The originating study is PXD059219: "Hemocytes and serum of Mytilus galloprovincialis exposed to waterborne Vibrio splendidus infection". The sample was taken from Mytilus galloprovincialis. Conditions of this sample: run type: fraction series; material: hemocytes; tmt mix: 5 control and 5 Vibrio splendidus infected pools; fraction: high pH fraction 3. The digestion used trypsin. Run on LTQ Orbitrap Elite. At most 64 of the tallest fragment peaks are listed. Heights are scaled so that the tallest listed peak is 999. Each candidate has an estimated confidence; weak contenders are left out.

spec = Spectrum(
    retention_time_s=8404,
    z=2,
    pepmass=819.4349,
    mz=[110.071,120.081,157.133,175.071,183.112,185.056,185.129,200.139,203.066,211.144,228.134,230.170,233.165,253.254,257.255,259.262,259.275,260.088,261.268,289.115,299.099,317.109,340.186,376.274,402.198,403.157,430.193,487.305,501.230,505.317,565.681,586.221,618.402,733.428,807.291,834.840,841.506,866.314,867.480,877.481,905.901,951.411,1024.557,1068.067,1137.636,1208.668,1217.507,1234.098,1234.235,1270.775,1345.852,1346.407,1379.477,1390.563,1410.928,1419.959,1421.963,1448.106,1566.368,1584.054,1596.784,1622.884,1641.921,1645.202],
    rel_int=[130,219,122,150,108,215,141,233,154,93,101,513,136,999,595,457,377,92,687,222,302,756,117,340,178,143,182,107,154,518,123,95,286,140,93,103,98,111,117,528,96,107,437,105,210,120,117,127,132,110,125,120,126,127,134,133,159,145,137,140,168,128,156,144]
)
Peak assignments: 376.274 is y1 | 505.317 is y2 | 618.402 is y3 | 733.428 is y4 | 877.481 is y6 | 1024.557 is y7 | 1137.636 is y8 | 1208.668 is y9 | 203.066 is b2 | 317.109 is b3 | 430.193 is b4 | 501.230 is b5 | 487.305 is y2-H2O | 185.056 is b2-H2O | 299.099 is b3-H2O | 175.071 is a2 | 289.115 is a3 | 402.198 is a4 | 260.088 is int GSD | 120.081 is imm(F) | 230.170 is cleaved tag
Peptide call: DSNLALFGSDIEK(tmt) (confidence 0.99)
Modifications: a TMT 6/10/11-plex tag on K13
Elemental formula: C69[13C]4H117N16[15N]O25
Calculated mass: 1636.8511 Da
Bonds covered: 10 of 12
Source protein: Actin-modulator (MGAL_10B002664, A0A8B6D0L8)
Species: Mytilus galloprovincialis
Observed mass: 1636.855 Da